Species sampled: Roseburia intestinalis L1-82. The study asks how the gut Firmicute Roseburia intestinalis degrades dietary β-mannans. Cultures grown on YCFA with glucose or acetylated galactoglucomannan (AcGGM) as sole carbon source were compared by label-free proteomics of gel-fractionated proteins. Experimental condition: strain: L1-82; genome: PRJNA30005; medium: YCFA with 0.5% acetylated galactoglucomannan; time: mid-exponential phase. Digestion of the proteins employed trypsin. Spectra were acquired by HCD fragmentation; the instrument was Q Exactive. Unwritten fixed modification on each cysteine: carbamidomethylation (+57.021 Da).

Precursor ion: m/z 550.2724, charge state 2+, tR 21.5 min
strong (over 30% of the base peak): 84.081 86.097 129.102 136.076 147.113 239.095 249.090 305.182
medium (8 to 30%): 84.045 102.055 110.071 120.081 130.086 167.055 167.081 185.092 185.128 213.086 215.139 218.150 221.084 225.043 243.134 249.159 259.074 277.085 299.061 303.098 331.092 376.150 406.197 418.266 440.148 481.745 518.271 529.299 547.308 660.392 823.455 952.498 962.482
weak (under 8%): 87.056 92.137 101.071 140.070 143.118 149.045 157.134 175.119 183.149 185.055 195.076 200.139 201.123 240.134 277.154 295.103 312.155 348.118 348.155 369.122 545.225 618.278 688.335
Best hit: M[Oxidation]EYIEISAK
Match probability: 99%
PTMs: oxidation on M1; Calculated monoisotopic mass: 1098.5267 Da; Precursor mass error: +3.2 ppm; Explained intensity: 69%; Cleavages seen: 8 of 8; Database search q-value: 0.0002; From protein: RNA-binding protein KhpB (khpB, C7GCL1); Protein positions: 1-9; Taxon: Roseburia intestinalis; Observed mass: 1098.530 Da; Order taken from the database: none
Identified fragments:
ion	m/z
E-H2O immonium	84.045
K-NH3 immonium	84.081
L/I immonium	86.097
E immonium	102.055
y1-H2O	129.102
y1-NH3	130.086
Y immonium	136.076
y1	147.113
y2-H2O	200.139
y2-NH3	201.123
b2-CH4SO	213.086
internal IE-CO	215.139
y2	218.150
internal IE	243.134
a2	249.090
internal YI-CO	249.159
b2-H2O	259.074
b2	277.085
internal YI	277.154
y3	305.182
b3-CH4SO	376.150
internal EYI	406.197
y4	418.266
b3	440.148
parent-CH4SO 2+	518.271
y5-H2O	529.299
y5	547.308
b5-CH4SO	618.278
y6	660.392
y7	823.455
y8	952.498